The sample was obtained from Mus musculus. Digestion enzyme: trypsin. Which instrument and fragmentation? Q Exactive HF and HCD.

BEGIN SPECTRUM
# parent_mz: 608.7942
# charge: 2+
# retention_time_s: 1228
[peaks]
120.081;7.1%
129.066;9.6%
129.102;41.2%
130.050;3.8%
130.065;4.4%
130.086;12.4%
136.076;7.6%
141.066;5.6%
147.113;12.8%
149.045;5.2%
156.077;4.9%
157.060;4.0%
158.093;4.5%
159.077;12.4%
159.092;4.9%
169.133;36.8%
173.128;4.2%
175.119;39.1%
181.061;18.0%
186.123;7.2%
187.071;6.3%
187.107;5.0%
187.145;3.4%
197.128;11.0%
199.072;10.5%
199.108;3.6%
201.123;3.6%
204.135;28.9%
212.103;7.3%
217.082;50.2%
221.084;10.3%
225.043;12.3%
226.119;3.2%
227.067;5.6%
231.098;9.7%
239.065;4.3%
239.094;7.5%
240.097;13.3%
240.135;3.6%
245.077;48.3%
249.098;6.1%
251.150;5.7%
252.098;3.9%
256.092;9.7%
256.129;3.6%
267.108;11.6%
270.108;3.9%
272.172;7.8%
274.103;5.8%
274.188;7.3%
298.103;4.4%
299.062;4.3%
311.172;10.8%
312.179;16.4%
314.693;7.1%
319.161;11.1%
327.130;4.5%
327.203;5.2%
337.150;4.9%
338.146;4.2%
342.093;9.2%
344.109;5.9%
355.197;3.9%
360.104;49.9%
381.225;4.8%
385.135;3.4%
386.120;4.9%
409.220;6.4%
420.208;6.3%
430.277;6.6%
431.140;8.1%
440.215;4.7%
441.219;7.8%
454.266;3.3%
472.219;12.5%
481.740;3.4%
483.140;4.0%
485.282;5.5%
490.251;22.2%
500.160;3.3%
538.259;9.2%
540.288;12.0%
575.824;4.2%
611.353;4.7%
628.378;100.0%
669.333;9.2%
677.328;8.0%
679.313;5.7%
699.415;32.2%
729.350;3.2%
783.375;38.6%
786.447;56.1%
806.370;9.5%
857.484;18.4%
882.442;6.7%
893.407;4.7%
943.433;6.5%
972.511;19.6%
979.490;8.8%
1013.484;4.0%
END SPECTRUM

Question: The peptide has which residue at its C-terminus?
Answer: Arginine (R).

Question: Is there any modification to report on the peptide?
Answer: No, none.

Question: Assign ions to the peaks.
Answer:
- 175.12: y1
- 274.19: y2
- 430.28: y4
- 628.38: y6
- 314.69: y6++
- 699.42: y7
- 786.45: y8
- 857.48: y9
- 972.51: y10
- 245.08: b2
- 360.10: b3
- 431.14: b4
- 158.09: y1-NH3
- 611.35: y6-NH3
- 227.07: b2-H2O
- 342.09: b3-H2O
- 500.16: b5-H2O
- 217.08: a2
- 141.07: int. AS-H2O
- 159.08: int. AS
- 187.07: int. DA
- 199.11: int. PT
- 256.09: int. DAS-H2O
- 256.13: int. SAP
- 274.10: int. DAS
- 355.20: int. PTGV
- 454.27: int. PTGVV

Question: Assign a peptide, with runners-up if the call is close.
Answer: DEDASAPTGVVR - 0.99

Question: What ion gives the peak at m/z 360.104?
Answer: That peak, m/z 360.104, is b3: the first 3 residues (DED), charge 1+.

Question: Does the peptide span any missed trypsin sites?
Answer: Missed sites: 0.

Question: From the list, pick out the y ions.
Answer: y1, y2, y4, y6, y7, y8, y9 and y10.